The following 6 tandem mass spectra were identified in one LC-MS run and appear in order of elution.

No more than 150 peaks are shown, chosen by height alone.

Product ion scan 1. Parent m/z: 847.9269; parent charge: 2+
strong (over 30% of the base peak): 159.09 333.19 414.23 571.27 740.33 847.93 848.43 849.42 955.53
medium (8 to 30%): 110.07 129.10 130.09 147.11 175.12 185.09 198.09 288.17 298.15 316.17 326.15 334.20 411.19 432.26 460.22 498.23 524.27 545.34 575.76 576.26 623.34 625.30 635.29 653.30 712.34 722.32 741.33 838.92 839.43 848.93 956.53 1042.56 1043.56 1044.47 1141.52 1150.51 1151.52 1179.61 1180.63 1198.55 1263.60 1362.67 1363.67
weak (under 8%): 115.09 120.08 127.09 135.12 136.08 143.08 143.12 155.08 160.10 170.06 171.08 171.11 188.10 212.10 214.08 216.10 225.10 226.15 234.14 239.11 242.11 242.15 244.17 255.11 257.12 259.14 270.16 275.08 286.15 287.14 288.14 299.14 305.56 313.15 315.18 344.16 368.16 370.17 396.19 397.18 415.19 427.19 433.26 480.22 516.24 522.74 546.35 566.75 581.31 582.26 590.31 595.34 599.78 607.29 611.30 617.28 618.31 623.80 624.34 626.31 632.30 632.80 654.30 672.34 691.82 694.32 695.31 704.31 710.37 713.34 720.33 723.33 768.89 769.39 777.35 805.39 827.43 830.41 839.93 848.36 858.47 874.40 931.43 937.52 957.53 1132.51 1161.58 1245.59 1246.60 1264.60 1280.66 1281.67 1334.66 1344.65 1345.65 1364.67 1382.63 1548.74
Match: ASGAGATHSPPTDLVWK, confident
Elemental formula: C75H115N21O24
Theoretical neutral mass: 1693.8424 Da
Backbone bonds with an ion: 13 of 16
Neutral mass: 1693.839 Da
Annotated peaks:
y1	147.11
y2	333.19
y3	432.26
y4	545.34
y7	858.47
y8	955.53
y9	1042.56
y10	1179.61
y10++	590.31
y11	1280.66
y15++	768.89
b3	216.10
b4	287.14
b5	344.16
b6	415.19
b7	516.24
b8	653.30
b9	740.33
b13	1150.51
b13++	575.76
b14	1263.60
b14++	632.30
b15	1362.67
b16	1548.74
y1-H2O	129.10
y1-NH3	130.09
y2-H2O	315.18
y2-NH3	316.17
y8-H2O	937.52
y10-H2O++	581.31
y12-NH3	1334.66
b3-H2O	198.09
b5-H2O	326.15
b6-H2O	397.18
b7-H2O	498.23
b8-H2O	635.29
b9-H2O	722.32
b13-H2O	1132.51
b13-H2O++	566.75
b14-H2O	1245.59
b15-H2O	1344.65
a3	188.10
a4	259.14
a8	625.30
a9	712.34
parent-H2O++	838.92
parent++	847.93
internal SP	185.09
internal HS	225.10
internal TH	239.11
internal GAGA	257.12
internal VW	286.15
internal PPTD	411.19
internal PPTDL	524.27
internal PPTDLV	623.34
Imm-H	110.07
Imm-W	159.09
Imm-W 13C	160.10
y2 13C	334.20
y3 13C	433.26
y4 13C	546.35
b13++ 13C	576.26
internal PPTDLV 13C	624.34
a8 13C	626.31
b14++ 13C	632.80
b8 13C	654.30
a9 13C	713.34
b9-H2O 13C	723.33
b9 13C	741.33
y15++ 13C	769.39
parent-H2O++ 13C	839.43
parent-H2O++ 13C2	839.93
y8 13C	956.53
y8 13C2	957.53
y9 13C	1043.56
b13 13C	1151.52
y10 13C	1180.63
b14-H2O 13C	1246.60
b14 13C	1264.60
y11 13C	1281.67
b15-H2O 13C	1345.65
b15 13C	1363.67
b15 13C2	1364.67

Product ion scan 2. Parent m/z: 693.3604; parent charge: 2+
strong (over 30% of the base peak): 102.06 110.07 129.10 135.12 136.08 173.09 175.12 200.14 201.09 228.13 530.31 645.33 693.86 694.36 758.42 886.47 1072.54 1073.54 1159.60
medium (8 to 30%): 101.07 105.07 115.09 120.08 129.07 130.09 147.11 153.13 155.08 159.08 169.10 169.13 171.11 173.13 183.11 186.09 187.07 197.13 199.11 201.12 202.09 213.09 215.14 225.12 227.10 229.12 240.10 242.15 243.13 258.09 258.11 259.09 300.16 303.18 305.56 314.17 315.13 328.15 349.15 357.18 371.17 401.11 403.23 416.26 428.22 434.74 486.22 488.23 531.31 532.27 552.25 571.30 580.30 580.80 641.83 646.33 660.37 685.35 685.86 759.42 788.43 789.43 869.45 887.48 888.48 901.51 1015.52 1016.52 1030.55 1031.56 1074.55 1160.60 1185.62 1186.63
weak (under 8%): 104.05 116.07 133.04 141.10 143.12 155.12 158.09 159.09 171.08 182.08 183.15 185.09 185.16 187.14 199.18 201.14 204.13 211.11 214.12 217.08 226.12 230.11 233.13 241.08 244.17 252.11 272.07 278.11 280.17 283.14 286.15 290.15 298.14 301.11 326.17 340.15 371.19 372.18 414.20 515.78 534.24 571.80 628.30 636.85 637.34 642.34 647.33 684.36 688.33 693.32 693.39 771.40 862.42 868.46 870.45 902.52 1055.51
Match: AELGEQIDNLQR, fairly confident
Elemental formula: C57H96N18O22
Theoretical neutral mass: 1384.6947 Da
Backbone bonds with an ion: 10 of 11
Neutral mass: 1384.706 Da
Annotated peaks:
y1	175.12
y2	303.18
y3	416.26
y4	530.31
y5	645.33
y6	758.42
y7	886.47
y8	1015.52
y9	1072.54
y10	1185.62
b2	201.09
b3	314.17
b4	371.19
y1-NH3	158.09
y2-NH3	286.15
y7-H2O	868.46
y7-NH3	869.45
y7-H2O++	434.74
y9-NH3	1055.51
a2	173.09
internal ELG	300.16
internal GEQ	315.13
internal QID	357.18
internal LGEQ	428.22
internal EQID	486.22
Imm-Q	101.07
Imm-E	102.06
b2 13C	202.09
y4 13C	531.31
y5 13C	646.33
y5 13C2	647.33
y6 13C	759.42
y7-NH3 13C	870.45
y7 13C	887.48
y7 13C2	888.48
y8 13C	1016.52
y9 13C	1073.54
y9 13C2	1074.55
y10 13C	1186.63

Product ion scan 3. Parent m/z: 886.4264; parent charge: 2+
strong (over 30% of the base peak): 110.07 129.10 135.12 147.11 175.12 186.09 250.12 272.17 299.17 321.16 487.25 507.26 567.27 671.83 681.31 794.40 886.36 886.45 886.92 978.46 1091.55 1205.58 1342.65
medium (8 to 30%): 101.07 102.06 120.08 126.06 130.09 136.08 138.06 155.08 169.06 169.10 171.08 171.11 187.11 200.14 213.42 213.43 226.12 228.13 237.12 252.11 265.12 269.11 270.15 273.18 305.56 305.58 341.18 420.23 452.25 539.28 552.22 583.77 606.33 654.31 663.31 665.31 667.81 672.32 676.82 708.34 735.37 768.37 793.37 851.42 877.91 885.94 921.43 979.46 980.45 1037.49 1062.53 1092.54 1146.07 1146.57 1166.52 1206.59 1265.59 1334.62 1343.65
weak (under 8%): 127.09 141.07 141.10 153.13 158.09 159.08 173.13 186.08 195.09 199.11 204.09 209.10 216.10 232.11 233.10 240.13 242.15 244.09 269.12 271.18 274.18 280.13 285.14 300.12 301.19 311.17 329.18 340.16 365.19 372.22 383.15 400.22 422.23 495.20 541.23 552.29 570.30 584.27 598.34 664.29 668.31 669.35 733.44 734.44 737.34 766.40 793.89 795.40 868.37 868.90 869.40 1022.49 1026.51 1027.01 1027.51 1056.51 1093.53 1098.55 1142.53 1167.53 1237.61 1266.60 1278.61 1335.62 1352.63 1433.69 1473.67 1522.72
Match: ANLMHNLGGEEVSVACK, confident
Elemental formula: C73H122N22O25S2
Theoretical neutral mass: 1770.8393 Da
Backbone bonds with an ion: 14 of 16
Neutral mass: 1770.838 Da
Annotated peaks:
y1	147.11
y2	250.12
y3	321.16
y4	420.23
y5	507.26
y6	606.33
y7	735.37
y9	921.43
y10	978.46
y11	1091.55
y12	1205.58
y13	1342.65
y13++	671.83
y14	1473.67
y14++	737.34
y15++	793.89
b2	186.09
b3	299.17
b5	567.27
b6	681.31
b7	794.40
b8	851.42
b10	1037.49
b11	1166.52
b11++	583.77
b12	1265.59
b13	1352.63
b13++	676.82
b15	1522.72
y1-H2O	129.10
y1-NH3	130.09
y2-H2O	232.11
y2-NH3	233.10
b2-NH3	169.06
b6-NH3	664.29
b13-H2O	1334.62
b13-H2O++	667.81
b14-H2O	1433.69
a2	158.09
a3	271.18
a5	539.28
a7	766.40
parent-NH3++	877.91
internal VS-H2O	169.10
internal LG	171.11
internal VS	187.11
internal NL-CO	200.14
internal NL	228.13
internal GGE	244.09
internal HN	252.11
internal MH	269.11
internal HNL	365.19
internal MHN	383.15
Imm-E	102.06
Imm-H	110.07
b11++ 13C	584.27
y13++ 13C	672.32
b7 13C	795.40
y10 13C	979.46
b11 13C	1167.53
y12 13C	1206.59
b12 13C	1266.60
b13-H2O 13C	1335.62
y13 13C	1343.65

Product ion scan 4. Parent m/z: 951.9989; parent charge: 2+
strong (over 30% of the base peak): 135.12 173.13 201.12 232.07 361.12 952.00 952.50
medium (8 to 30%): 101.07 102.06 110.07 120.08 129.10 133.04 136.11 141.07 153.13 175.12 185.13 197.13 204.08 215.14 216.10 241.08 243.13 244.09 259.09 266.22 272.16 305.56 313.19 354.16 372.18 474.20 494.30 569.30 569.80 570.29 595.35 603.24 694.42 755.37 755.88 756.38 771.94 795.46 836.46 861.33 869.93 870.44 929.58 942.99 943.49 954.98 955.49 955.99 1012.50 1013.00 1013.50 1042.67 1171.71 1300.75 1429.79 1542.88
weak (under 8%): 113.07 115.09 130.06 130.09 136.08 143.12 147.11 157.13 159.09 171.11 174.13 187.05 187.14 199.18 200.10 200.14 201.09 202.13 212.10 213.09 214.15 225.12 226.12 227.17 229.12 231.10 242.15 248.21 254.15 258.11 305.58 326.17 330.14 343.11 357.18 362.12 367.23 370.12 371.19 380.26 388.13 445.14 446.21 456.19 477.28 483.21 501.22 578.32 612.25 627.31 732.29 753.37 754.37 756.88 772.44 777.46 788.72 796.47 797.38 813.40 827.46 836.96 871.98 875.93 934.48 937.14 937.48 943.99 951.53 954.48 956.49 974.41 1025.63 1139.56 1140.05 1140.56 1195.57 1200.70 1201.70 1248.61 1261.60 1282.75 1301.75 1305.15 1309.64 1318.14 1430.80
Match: C(+57.02)AELEEELK(+6.02)TVTNNLK(+6.02), confident
Elemental formula: C67[13C]12H135N21O30S
Theoretical neutral mass: 1901.9807 Da
Backbone bonds with an ion: 15 of 15
Neutral mass: 1901.983 Da
Annotated peaks:
y1	153.13
y2	266.22
y3	380.26
y4	494.30
y5	595.35
y6	694.42
y7	795.46
y8	929.58
y9	1042.67
y10	1171.71
y11	1300.75
y12	1429.79
y13	1542.88
y13++	771.94
y14++	836.46
y15++	871.98
b2	232.07
b3	361.12
b4	474.20
b5	603.24
b6	732.29
b7	861.33
b8	974.41
b15++	875.93
y1-H2O	135.12
y1-NH3	136.11
y2-H2O	248.21
y4-NH3	477.28
y5-NH3	578.32
y7-H2O	777.46
y9-NH3	1025.63
y14-H2O++	827.46
b3-H2O	343.11
b4-H2O	456.19
b13-H2O++	753.37
a1	133.04
a2	204.08
a4	446.21
parent-H2O++	942.99
parent-NH3++	943.49
parent++	952.00
internal TV-CO	173.13
internal AE	201.09
internal TV	201.12
internal EL-CO	215.14
internal TN	216.10
internal EL-H2O	225.12
internal EE-CO	231.10
internal EE-H2O	241.08
internal EL	243.13
internal EE	259.09
internal TNN	330.14
internal ELE-H2O	354.16
internal EEE-H2O	370.12
internal ELE	372.18
internal EEE	388.13
internal ELEE	501.22
Imm-E	102.06
internal TV-CO 13C	174.13
internal TV 13C	202.13
b3 13C	362.12
y13++ 13C	772.44
y7 13C	796.47
y14++ 13C	836.96
parent-NH3++ 13C	943.99
parent++ 13C	952.50
y11 13C	1301.75
y12 13C	1430.80

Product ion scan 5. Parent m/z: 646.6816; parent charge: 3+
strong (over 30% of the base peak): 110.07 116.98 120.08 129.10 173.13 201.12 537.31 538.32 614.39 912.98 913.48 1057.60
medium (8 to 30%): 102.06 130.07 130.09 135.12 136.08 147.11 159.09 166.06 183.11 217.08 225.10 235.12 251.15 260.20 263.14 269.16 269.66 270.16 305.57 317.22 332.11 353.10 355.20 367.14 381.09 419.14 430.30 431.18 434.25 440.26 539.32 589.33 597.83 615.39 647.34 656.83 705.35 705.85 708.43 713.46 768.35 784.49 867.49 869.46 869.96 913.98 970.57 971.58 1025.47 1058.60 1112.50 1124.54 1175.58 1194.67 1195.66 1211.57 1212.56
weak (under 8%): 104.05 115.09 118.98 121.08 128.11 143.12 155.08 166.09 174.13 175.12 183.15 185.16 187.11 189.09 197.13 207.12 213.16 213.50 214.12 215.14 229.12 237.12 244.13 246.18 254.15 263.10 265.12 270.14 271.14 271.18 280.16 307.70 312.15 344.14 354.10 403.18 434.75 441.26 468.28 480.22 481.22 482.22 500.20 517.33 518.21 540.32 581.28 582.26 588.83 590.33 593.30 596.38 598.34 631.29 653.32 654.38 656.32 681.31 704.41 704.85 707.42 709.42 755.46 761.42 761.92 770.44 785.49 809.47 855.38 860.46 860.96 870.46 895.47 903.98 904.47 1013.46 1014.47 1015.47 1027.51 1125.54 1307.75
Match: ISSEDVLHSWAVPSLGLK, confident
Elemental formula: C88H140N22O27
Theoretical neutral mass: 1937.0258 Da
Backbone bonds with an ion: 15 of 17
Neutral mass: 1937.023 Da
Annotated peaks:
y1	147.11
y2	260.20
y3	317.22
y4	430.30
y5	517.33
y6	614.39
y6++	307.70
y7	713.46
y8	784.49
y9	970.57
y10	1057.60
y11	1194.67
y11++	597.83
y12	1307.75
y12++	654.38
y14++	761.42
y16++	869.46
y17++	912.98
b2	201.12
b6	631.29
y1-H2O	129.10
y1-NH3	130.09
y6-H2O	596.38
y11-H2O++	588.83
y16-H2O++	860.46
y17-H2O++	903.98
b2-H2O	183.11
b3-H2O	270.14
a2	173.13
internal VL-CO	185.16
internal SE-CO	189.09
internal VP	197.13
internal VL	213.16
internal SE	217.08
internal HS	225.10
internal LH	251.15
internal SED	332.11
internal EDV	344.14
internal AVPS	355.20
internal SSED	419.14
internal SEDV	431.18
internal PSLGL	468.28
Imm-E	102.06
Imm-H	110.07
Imm-W	159.09
a2 13C	174.13
y11++ 13C	598.34
y6 13C	615.39
y14++ 13C	761.92
y8 13C	785.49
y16-H2O++ 13C	860.96
y16++ 13C	869.96
y16++ 13C2	870.46
y17++ 13C	913.48
y17++ 13C2	913.98
y9 13C	971.58
y10 13C	1058.60
y11 13C	1195.66

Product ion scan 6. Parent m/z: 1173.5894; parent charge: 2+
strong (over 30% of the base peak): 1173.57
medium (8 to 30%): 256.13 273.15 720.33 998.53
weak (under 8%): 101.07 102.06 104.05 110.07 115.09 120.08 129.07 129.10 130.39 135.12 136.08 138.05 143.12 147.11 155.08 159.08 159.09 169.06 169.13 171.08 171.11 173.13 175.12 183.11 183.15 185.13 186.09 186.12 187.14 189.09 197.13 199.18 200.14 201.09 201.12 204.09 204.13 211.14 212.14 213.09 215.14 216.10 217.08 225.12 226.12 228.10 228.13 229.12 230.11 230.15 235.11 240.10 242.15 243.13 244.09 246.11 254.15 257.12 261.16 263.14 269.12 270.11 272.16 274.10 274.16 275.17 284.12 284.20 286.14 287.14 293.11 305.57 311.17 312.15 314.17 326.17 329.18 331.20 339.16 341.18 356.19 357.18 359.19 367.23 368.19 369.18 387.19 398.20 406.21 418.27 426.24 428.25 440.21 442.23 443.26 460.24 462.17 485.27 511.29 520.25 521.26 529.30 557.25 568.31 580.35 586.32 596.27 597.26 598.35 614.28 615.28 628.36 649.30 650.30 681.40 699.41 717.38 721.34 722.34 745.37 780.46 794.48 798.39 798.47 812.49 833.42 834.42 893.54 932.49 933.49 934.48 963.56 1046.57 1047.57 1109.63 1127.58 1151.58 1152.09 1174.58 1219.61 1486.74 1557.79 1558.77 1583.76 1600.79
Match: STGLTDGIAYEFRVIAENMAGK isolated at M+3, confident
Elemental formula: C102H163N27O34S
Theoretical neutral mass: 2342.1576 Da
Backbone bonds with an ion: 14 of 21
Neutral mass: 2345.164 Da (M+3 peak)
Annotated peaks:
y1	147.11
y2	204.13
y3	275.17
y4	406.21
y5	520.25
y6	649.30
y7	720.33
y8	833.42
y9	932.49
b2	189.09
b3	246.11
b4	359.19
b5	460.24
b8	745.37
y1-H2O	129.10
y2-H2O	186.12
b2-H2O	171.08
b3-H2O	228.10
b4-H2O	341.18
b5-H2O	442.23
b6-H2O	557.25
b7-H2O	614.28
b9-H2O	798.39
a4	331.20
a8	717.38
internal GIA	242.15
internal TGL-H2O	254.15
internal TGL	272.16
internal TDG	274.10
internal VIA	284.20
internal DGI	286.14
internal IAE	314.17
internal DGIA	357.18
internal GLTD	387.19
Imm-E	102.06
Imm-M	104.05
Imm-F	120.08
Imm-Y	136.08
y5 13C	521.26
b7-H2O 13C	615.28
y6 13C	650.30
y7 13C	721.34
y7 13C2	722.34
y8 13C	834.42
y9 13C	933.49

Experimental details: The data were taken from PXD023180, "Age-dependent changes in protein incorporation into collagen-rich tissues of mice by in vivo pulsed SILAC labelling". The sample was taken from Mus musculus. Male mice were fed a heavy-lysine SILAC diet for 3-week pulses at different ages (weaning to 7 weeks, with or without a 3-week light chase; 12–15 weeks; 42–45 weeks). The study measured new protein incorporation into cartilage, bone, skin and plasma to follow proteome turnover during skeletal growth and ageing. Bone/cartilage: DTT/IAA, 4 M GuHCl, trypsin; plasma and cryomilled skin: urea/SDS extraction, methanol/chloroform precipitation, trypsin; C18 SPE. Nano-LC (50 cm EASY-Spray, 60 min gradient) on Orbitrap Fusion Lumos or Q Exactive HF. Recorded for this sample: treatment: pulsed SILAC heavy lysine diet. Proteins were subjected to digestion with trypsin. The fragmentation method was HCD.